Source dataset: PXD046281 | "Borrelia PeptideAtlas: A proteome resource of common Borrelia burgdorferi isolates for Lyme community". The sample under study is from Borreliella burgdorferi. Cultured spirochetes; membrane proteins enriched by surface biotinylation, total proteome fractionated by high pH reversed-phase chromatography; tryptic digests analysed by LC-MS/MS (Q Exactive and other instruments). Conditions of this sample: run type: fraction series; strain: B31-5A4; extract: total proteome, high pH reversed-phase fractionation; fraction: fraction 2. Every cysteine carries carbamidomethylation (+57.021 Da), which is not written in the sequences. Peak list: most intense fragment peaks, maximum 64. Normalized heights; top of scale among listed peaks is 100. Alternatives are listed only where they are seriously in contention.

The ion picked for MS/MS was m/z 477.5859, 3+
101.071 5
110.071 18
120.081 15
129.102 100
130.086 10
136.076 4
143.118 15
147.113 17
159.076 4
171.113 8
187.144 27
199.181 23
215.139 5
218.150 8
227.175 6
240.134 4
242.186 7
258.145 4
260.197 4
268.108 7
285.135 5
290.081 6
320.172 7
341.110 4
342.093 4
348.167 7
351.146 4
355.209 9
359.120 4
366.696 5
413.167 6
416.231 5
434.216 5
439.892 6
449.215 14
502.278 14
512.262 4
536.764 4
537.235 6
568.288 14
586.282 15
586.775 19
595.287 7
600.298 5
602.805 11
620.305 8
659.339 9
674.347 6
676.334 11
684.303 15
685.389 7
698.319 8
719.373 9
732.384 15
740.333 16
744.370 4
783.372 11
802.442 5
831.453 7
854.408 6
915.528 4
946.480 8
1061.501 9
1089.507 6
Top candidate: not identified